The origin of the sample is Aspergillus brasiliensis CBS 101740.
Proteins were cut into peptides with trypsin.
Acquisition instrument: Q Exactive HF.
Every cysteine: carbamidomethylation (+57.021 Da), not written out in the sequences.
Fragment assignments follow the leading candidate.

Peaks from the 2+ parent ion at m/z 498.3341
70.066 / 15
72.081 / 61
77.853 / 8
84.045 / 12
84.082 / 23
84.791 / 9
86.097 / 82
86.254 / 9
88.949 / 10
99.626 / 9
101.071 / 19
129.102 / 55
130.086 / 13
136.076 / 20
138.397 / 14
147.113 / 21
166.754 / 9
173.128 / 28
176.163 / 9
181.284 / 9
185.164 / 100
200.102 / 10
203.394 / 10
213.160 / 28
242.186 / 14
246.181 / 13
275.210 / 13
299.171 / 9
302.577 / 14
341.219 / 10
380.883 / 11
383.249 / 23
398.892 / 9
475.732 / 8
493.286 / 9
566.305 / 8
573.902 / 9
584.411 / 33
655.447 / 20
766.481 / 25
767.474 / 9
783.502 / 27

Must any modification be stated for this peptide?
Modifications to report: none.

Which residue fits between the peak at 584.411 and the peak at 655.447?
Observed difference: 71.036. Matching residue: alanine (A). Residue mass: 71.037.

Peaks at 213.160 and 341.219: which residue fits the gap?
The gap amounts to 128.059; the matching residue is glutamine (Q) at residue mass 128.059.

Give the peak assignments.
147.113 = y1, 275.210 = y2, 584.411 = y5, 655.447 = y6, 783.502 = y7, 213.160 = b2, 341.219 = b3, 129.102 = y1-H2O, 130.086 = y1-NH3, 766.481 = y7-NH3, 185.164 = a2, 200.102 = internal-QA, 242.186 = internal-LK, 299.171 = internal-VQA, 70.066 = Imm-P, 72.081 = Imm-V, 84.045 = Imm-Q-NH3, 84.082 = Imm-K-NH3, 86.097 = Imm-L/I, 101.071 = Imm-Q

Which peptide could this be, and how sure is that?
LVQAPVLKK (very high, 99%)

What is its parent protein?
T6SS Phospholipase effector Tle1-like catalytic domain-containing protein (ASPBRDRAFT_167625, A0A1L9V2E8), residues 387 to 395.